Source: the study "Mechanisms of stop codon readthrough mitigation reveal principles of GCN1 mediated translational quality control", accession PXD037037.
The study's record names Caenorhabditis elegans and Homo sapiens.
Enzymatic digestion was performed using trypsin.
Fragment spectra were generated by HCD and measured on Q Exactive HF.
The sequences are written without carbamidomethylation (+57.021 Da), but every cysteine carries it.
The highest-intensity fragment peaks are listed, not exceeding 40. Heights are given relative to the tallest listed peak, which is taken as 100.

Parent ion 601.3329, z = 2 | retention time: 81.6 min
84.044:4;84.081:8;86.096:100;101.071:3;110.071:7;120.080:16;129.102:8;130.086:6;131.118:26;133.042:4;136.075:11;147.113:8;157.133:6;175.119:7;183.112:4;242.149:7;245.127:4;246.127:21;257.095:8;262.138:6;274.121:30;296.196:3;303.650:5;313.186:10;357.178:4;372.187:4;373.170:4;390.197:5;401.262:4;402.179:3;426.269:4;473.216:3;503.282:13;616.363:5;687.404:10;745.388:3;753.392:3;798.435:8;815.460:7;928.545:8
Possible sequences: {"ICIQAILQDK": "firm, 99%"}
Mods: only the fixed ones; Calculated monoisotopic mass: 1200.6536 Da; Precursor error: -2.0 ppm; Matched intensity: 73%; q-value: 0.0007; Protein: Transmembrane protein 214 (TMEM214, Q6NUQ4); Organism: Homo sapiens; Neutral mass: 1200.651 Da; Order taken from the database: I1-C2
Fragment ions: imm Q-17 84.044, imm K-17 84.081, imm L/I 86.096, imm Q 101.071, y1-18 129.102, y1-17 130.086, imm C(cam) 133.042, y1 147.113, int. IQ 242.149, a2 246.127, y2 262.138, b2 274.121, int. IQA 313.186, int. LQD 357.178, y3-18 372.187, y3-17 373.170, y3 390.197, int. CIQ 402.179, int. IQAI 426.269, int. CIQA 473.216, y4 503.282, y5 616.363, y6 687.404, y7-17 798.435, y7 815.460, y8 928.545